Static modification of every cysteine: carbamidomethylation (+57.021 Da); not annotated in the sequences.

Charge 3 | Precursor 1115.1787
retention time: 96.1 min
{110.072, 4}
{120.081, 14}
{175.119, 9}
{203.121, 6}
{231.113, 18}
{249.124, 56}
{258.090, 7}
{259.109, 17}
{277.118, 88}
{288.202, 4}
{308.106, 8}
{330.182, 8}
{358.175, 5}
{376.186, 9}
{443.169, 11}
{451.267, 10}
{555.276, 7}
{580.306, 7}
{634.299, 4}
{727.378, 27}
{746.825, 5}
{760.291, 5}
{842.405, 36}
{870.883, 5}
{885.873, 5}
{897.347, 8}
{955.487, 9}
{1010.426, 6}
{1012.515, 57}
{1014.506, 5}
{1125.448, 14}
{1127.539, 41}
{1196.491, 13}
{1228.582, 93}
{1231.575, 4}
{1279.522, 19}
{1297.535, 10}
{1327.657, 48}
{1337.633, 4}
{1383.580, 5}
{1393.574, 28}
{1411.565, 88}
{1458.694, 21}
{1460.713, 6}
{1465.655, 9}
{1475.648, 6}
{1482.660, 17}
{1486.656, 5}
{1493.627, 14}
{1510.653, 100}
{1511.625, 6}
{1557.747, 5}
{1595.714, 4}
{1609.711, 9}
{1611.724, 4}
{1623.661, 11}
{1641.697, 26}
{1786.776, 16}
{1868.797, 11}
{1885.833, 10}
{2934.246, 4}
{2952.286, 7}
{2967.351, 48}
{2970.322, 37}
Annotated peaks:
175.119 → y1
288.202 → y2
451.267 → y3
580.306 → y4
727.378 → y5
842.405 → y6
955.487 → y7
1012.515 → y8
1127.539 → y9
1228.582 → y10
1327.657 → y11
1458.694 → y12
1557.747 → y13
277.118 → b2
376.186 → b3
1786.776 → b15
1885.833 → b16
259.109 → b2-H2O
358.175 → b3-H2O
1868.797 → b16-NH3
249.124 → a2
258.090 → int(PC)
330.182 → int(VMV)
443.169 → int(PCGQ)
760.291 → int(PCGQWM)
110.072 → immonium H
120.081 → immonium F
Ranked matches:
1) EFVPCGQWMHIDATNVMVTN[+0.9840]GIDFEYLR [99%]
Calculated mass: 3342.5148 Da | Precursor mass error: -0.2 ppm | Share of listed intensity explained: 52% | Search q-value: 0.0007 | Measured neutral mass: 3342.514 Da | Residues whose order the peaks leave open: E1-F2, P4-N15

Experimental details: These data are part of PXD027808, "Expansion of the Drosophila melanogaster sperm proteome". The biological material was derived from Drosophila melanogaster. Recorded for this sample: strain: w1118; material: sperm from seminal vesicles; time: 7 days old; medium: cornmeal medium. Proteins were digested with trypsin. Mass spectrometer used: Q Exactive.